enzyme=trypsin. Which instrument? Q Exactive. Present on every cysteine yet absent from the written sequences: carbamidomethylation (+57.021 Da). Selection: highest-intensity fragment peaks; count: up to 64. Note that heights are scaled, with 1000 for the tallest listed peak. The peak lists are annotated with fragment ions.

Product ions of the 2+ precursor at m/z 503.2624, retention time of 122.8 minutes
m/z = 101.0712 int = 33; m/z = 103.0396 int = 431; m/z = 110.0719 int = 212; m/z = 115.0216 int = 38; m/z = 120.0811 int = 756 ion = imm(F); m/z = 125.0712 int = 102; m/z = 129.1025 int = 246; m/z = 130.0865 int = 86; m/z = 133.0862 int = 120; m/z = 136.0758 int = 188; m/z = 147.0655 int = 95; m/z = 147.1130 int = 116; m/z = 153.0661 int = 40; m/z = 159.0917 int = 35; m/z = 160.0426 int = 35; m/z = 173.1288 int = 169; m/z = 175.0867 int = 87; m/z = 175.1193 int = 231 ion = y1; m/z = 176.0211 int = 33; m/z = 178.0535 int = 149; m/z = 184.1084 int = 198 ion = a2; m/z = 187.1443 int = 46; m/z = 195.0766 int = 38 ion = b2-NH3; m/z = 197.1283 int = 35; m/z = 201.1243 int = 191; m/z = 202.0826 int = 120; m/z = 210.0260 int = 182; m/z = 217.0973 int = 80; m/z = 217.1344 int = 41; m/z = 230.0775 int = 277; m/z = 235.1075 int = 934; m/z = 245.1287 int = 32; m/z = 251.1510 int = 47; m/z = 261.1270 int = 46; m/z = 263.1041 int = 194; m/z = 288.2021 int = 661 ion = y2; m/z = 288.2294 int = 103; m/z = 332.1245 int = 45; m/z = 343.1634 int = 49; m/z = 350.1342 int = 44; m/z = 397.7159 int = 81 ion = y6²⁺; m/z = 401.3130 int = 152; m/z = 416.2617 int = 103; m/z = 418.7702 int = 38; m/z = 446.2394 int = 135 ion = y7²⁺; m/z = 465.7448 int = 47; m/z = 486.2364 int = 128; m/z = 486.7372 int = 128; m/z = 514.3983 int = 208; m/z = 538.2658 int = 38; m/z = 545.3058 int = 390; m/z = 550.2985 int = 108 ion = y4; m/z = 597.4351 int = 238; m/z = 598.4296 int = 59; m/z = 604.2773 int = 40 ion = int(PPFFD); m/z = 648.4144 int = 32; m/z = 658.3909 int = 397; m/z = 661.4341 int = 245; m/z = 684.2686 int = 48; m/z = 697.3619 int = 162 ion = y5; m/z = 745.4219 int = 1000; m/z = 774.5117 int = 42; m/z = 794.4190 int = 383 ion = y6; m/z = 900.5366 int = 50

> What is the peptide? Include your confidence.
#1 NPPFFDIR, probability 99%

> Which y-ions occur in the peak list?
y1, y2, y4, y5, y6 and y7.